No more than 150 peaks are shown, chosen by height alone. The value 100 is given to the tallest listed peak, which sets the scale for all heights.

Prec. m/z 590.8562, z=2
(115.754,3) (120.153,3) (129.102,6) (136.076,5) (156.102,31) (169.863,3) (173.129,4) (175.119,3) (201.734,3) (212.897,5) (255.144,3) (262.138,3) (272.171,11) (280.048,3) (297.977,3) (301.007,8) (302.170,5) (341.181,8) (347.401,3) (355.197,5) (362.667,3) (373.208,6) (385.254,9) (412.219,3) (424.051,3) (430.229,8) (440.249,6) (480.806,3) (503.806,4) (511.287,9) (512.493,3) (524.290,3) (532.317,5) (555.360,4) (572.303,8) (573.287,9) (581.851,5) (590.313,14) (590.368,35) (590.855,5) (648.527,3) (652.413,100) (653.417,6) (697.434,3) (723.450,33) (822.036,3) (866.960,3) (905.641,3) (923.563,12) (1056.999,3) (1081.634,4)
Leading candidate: VGTK[Lactyl]APGIIPR [75%]; alternatively none of these [25%]
Precursor neutral mass: 1179.698 Da
Peak labels:
ion	m/z
y1	175.12
y2	272.17
y3	385.25
y5	555.36
y6	652.41
y7	723.45
y8	923.56
y10	1081.63
y2-NH3	255.14
y10-H2O²⁺	532.32
b4-H2O	440.25
b5-H2O	511.29
a2	129.10
precursor-H2O²⁺	581.85
precursor²⁺	590.86
internal TK[Lactyl]	302.17
internal TK[Lactyl]A-H2O	355.20
internal TK[Lactyl]A	373.21
internal GTK[Lactyl]A	430.23
y6 M+1	653.42

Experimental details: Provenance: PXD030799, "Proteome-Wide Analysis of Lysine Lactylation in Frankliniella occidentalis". The sample was prepared from Frankliniella sp. BIOUG14947-G11. The sample: material: whole insect; extract: anti-lactyllysine immunoaffinity enrichment. Proteins were cut into peptides with trypsin. Mass spectrometer Q Exactive HF, fragmentation HCD.